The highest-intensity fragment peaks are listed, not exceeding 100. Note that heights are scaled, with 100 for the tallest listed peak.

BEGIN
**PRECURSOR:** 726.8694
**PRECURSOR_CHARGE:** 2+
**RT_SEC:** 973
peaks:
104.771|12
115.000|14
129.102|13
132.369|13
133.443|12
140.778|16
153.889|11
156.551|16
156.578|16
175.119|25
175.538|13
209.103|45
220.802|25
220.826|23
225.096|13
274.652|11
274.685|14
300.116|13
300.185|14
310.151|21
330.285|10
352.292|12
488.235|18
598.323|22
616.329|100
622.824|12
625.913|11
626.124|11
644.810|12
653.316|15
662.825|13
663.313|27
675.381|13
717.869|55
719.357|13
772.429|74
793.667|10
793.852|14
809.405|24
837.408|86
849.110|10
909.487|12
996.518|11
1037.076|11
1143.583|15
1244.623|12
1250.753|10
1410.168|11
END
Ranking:
  AHTFSHPPSSTKR	99%
PTMs: none
Formula: C63H97N21O19
Calculated monoisotopic mass: 1451.7270 Da
Bonds covered: 7 of 12
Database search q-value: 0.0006
Protein: TBC1 domain family member 4 (TBC1D4, O60343)
Location: 640-652
Species: Homo sapiens
Observed mass: 1451.724 Da
Interpreted peaks:
175.119 y1
209.103 b2
310.151 b3
598.323 internal-PPSSTK
622.824 y11++
675.381 y6
717.869 precursor-H2O++
772.429 y7
909.487 y8
996.518 y9
1143.583 y10
1244.623 y11

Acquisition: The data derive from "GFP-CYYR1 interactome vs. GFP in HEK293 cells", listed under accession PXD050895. The sample was prepared from Homo sapiens. Recorded for this sample: strain: HEK293; material: cell lysate; extract: GFP-Trap affinity pull-down. Proteins were proteolysed with trypsin. These are HCD spectra acquired on Q Exactive HF-X.